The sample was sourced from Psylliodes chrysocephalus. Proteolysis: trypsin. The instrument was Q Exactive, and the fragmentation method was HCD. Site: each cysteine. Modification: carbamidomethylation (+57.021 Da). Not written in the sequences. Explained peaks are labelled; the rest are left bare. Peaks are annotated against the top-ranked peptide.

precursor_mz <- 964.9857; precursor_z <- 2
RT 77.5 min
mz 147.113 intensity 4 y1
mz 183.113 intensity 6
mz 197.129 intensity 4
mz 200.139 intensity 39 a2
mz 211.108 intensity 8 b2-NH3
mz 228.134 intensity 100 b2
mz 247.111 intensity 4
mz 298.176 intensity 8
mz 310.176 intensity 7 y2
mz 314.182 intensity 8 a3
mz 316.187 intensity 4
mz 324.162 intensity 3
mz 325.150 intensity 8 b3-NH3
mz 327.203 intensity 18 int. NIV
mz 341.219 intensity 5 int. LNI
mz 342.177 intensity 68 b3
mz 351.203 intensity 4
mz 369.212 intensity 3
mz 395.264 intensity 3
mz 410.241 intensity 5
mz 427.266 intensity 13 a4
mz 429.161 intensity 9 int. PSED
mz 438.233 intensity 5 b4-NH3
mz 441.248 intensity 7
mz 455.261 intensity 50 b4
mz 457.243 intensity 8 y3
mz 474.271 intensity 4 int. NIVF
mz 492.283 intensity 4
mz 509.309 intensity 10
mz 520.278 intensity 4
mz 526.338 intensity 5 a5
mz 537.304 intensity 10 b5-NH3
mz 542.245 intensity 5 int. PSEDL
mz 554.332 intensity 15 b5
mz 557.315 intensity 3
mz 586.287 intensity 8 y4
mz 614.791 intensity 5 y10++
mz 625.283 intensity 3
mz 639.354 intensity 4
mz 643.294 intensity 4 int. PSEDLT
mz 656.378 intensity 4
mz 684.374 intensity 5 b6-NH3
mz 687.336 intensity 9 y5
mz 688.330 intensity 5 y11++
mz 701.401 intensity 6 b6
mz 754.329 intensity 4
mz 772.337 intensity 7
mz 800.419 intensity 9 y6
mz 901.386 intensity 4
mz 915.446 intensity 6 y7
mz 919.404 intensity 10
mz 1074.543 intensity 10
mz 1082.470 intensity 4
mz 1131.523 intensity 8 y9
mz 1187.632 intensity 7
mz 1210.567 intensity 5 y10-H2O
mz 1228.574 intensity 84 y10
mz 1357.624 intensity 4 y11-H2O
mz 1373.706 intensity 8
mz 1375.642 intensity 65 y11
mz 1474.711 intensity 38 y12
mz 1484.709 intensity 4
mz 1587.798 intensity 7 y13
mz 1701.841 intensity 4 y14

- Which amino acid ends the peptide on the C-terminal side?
  K, lysine.

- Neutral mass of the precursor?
  It is 1927.957 Da, since (m/z − 1.00728) × 2 gives that value.

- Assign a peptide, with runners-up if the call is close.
  NLNIVFPSEDLTEFYK
How sure: 0.99

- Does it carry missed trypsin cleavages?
  There are none.

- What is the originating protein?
  Insulin-degrading enzyme (PSYICH_LOCUS4806, A0A9P0CLR2), residues 318 to 333.

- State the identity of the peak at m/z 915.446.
  m/z 915.446 represents y7, namely the last 7 residues (DLTEFYK), charge 1+.